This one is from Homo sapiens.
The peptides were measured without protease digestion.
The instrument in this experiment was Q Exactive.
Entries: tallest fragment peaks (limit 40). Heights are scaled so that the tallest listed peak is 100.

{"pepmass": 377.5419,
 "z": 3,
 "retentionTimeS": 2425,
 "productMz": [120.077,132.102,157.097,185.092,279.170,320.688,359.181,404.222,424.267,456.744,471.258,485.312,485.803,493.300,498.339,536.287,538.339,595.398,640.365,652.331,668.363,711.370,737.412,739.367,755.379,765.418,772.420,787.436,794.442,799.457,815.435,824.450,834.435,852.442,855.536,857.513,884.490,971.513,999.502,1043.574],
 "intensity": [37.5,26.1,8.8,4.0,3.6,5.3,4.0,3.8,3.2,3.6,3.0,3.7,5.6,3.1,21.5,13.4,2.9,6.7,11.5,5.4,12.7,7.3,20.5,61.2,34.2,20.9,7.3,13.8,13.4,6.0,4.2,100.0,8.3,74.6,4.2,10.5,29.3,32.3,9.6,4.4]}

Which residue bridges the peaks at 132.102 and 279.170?
That is a gap of 147.068, so it matches phenylalanine (F) (residue mass 147.068).

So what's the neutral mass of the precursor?
1129.604 Da, the result of (m/z minus 1.00728) times 3.

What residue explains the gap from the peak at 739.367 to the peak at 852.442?
Taking the difference yields 113.075, in agreement with leucine or isoleucine (L/I), residue mass 113.084.

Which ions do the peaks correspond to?
132.10 (y1) | 279.17 (y2) | 799.46 (y6) | 1043.57 (y8) | 185.09 (b2) | 739.37 (b6) | 852.44 (b7) | 999.50 (b8) | 834.44 (b7-H2O) | 157.10 (a2) | 711.37 (a6) | 824.45 (a7) | 652.33 (PFHRN internal) | 765.42 (PFHRNL internal)

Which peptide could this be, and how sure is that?
SPFHRNLFL
Confidence in the match: 99%

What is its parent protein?
Cytoplasmic dynein 2 intermediate chain 2 (DYNC2I2, Q96EX3), residues 401 to 409.

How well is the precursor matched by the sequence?
m/z (calc) = 377.5417; error = +0.5 ppm.

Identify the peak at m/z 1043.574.
For m/z 1043.574, the assignment is y8: the last 8 residues (PFHRNLFL), charge 1+.